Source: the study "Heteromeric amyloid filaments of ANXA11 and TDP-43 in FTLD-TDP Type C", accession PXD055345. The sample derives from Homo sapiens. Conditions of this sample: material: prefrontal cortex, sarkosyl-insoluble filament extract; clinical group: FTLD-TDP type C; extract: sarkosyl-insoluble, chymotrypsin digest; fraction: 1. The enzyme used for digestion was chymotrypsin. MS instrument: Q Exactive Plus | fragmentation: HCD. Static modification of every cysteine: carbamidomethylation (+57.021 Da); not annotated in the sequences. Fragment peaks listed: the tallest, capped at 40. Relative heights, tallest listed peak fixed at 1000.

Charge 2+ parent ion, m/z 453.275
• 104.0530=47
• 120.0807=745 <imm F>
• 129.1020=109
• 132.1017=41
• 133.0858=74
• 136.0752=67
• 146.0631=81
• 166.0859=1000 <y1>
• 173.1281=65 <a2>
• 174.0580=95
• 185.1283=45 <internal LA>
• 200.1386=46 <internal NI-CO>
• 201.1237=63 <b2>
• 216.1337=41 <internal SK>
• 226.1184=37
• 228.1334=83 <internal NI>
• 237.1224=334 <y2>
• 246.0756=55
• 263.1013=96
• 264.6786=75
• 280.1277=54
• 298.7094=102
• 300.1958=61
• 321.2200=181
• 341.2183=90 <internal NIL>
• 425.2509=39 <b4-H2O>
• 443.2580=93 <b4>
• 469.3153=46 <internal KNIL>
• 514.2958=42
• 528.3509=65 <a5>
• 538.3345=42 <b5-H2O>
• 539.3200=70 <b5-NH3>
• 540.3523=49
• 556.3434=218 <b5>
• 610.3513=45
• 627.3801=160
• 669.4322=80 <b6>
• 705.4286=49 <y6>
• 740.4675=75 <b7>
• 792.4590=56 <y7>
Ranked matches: {"LSKNILAF": "99%"}
Modifications: none; Chemical formula: C43H72N10O11; Calculated mass: 904.5382 Da; Cleavages seen: 6 of 7; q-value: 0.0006; From protein: DNA-dependent protein kinase catalytic subunit (PRKDC, P78527); Residues: 3316-3323; Organism: Homo sapiens; Precursor neutral mass: 904.535 Da